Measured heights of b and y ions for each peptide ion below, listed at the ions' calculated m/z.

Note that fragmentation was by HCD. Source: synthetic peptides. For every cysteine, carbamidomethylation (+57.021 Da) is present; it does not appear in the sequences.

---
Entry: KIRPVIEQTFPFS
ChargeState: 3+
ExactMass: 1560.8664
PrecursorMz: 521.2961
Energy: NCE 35
mz_values: [106.050,253.118,350.171,354.250,398.287,418.771,482.801,497.239,533.324,594.409,606.859,655.385,707.493,836.535,964.594,1065.641,1212.710]
intensity_values: [38.99,25.00,49.00,4.00,6.00,11.00,38.99,1.00,100.00,7.00,36.01,4.00,10.00,11.00,5.00,7.00,3.00]
annotation: ["y(1)+","y(2)+","y(3)+","b(6)++","b(3)+","b(7)++","b(8)++","y(4)+","b(9)++","b(5)+","b(10)++","b(11)++","b(6)+","b(7)+","b(8)+","b(9)+","b(10)+"]

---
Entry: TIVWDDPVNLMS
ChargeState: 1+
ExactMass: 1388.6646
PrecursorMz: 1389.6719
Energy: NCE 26
mz_values: [215.139,314.207,660.339,730.341,775.365,827.393,926.462,1040.505,1076.472,1153.589,1284.629]
intensity_values: [9.00,14.00,83.01,26.00,18.99,13.00,30.00,18.01,15.00,100.00,22.00]
annotation: ["b(2)+","b(3)+","y(6)+","b(6)+","y(7)+","b(7)+","b(8)+","b(9)+","y(9)+","b(10)+","b(11)+"]

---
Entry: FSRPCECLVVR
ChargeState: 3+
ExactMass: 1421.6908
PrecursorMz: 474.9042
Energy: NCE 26
mz_values: [175.119,187.132,235.108,274.187,323.689,324.650,373.256,389.171,391.209,468.225,469.186,486.340,516.752,525.728,594.802,638.318,646.370,648.292,775.413,777.335,935.444,937.365,1032.496,1050.450]
intensity_values: [10.00,2.00,4.00,16.00,4.00,4.00,45.00,10.00,8.00,2.00,14.00,37.01,8.00,4.00,25.00,100.00,22.00,8.00,7.00,17.00,2.00,10.00,3.00,4.00]
annotation: ["y(1)+","y(3)++","b(2)+","y(2)+","y(5)++","b(5)++","y(3)+","b(6)++","b(3)+","y(7)++","b(7)++","y(4)+","y(8)++","b(8)++","y(9)++","y(10)++","y(5)+","b(5)+","y(6)+","b(6)+","y(7)+","b(7)+","y(8)+","b(8)+"]

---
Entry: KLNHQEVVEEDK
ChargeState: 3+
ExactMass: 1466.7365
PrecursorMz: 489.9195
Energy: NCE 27
mz_values: [147.113,242.186,247.148,262.140,310.150,311.177,359.685,375.698,391.182,425.233,474.767,488.235,493.288,520.225,539.288,556.765,603.809,613.786,619.293,661.323,670.328,718.362,750.389,847.404,849.458,948.526,975.463,1077.569]
intensity_values: [30.00,3.00,9.00,70.02,5.00,32.01,7.00,89.01,22.00,68.02,26.00,9.00,54.00,48.00,25.00,27.00,29.00,41.99,100.00,21.00,79.98,64.01,10.00,43.99,17.00,8.00,10.00,4.00]
annotation: ["y(1)+","b(2)+","b(4)++","y(2)+","y(5)++","b(5)++","y(6)++","b(6)++","y(3)+","b(7)++","b(8)++","y(8)++","b(4)+","y(4)+","b(9)++","y(9)++","b(10)++","y(10)++","y(5)+","b(11)++","y(11)++","y(6)+","b(6)+","y(7)+","b(7)+","b(8)+","y(8)+","b(9)+"]

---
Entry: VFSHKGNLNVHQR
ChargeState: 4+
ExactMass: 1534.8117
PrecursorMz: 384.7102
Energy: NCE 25
mz_values: [147.417,175.119,220.622,247.144,270.156,295.164,303.178,327.178,401.555,430.566,440.236,469.252,479.588,533.299,539.305,601.829,645.345,653.348,937.496]
intensity_values: [3.00,16.00,15.00,3.00,4.00,3.00,14.00,7.00,33.01,95.02,33.01,16.00,100.00,35.01,14.00,12.00,11.00,7.00,4.00]
annotation: ["y(3)+++","y(1)+","y(3)++","b(2)+","y(4)++","b(8)+++","y(2)+","y(5)++","y(10)+++","y(11)+++","y(3)+","y(8)++","y(12)+++","y(9)++","y(4)+","y(10)++","y(11)++","y(5)+","y(8)+"]

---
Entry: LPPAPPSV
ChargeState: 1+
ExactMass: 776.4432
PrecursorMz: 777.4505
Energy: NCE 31
mz_values: [205.118,211.144,302.171,308.197,379.234,399.224,470.261,476.287,567.314,660.372,664.366]
intensity_values: [1.00,8.00,9.00,6.00,9.00,100.00,1.00,5.00,4.00,1.00,36.01]
annotation: ["y(2)+","b(2)+","y(3)+","b(3)+","b(4)+","y(4)+","y(5)+","b(5)+","y(6)+","b(7)+","y(7)+"]

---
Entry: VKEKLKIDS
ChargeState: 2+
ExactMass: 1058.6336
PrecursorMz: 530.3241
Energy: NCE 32
mz_values: [106.050,221.077,228.171,334.161,357.213,420.289,462.256,477.803,480.790,575.340,598.392,703.435,726.487,832.477,839.571,960.572]
intensity_values: [10.00,29.00,28.00,9.00,24.00,12.00,21.00,54.98,89.01,22.00,16.00,31.01,11.00,100.00,17.00,12.00]
annotation: ["y(1)+","y(2)+","b(2)+","y(3)+","b(3)+","b(7)++","y(4)+","b(8)++","y(8)++","y(5)+","b(5)+","y(6)+","b(6)+","y(7)+","b(7)+","y(8)+"]

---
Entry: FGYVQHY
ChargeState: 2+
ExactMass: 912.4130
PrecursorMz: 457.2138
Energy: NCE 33
mz_values: [182.081,205.097,319.140,355.169,368.160,447.199,467.229,546.267,709.330,732.346,766.352]
intensity_values: [12.00,22.00,100.00,2.00,7.00,15.00,1.00,25.00,16.00,1.00,40.99]
annotation: ["y(1)+","b(2)+","y(2)+","y(5)++","b(3)+","y(3)+","b(4)+","y(4)+","y(5)+","b(6)+","y(6)+"]

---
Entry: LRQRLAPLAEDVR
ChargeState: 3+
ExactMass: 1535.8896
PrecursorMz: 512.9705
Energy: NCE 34
mz_values: [175.119,274.187,277.680,369.740,389.214,400.219,474.809,510.327,518.257,574.849,589.294,632.362,634.359,681.896,702.378,799.431]
intensity_values: [7.00,72.02,3.00,2.00,1.00,2.00,2.00,3.00,1.00,5.00,5.00,100.00,2.00,1.00,2.00,4.00]
annotation: ["y(1)+","y(2)+","b(4)++","b(6)++","y(3)+","y(7)++","b(8)++","b(9)++","y(4)+","b(10)++","y(5)+","b(11)++","y(11)++","b(12)++","y(6)+","y(7)+"]

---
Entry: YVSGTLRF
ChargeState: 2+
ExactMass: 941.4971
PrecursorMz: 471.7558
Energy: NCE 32
mz_values: [166.086,263.139,435.271,536.319,593.341,680.373,779.441]
intensity_values: [3.00,8.00,1.00,2.00,8.00,100.00,10.00]
annotation: ["y(1)+","b(2)+","y(3)+","y(4)+","y(5)+","y(6)+","y(7)+"]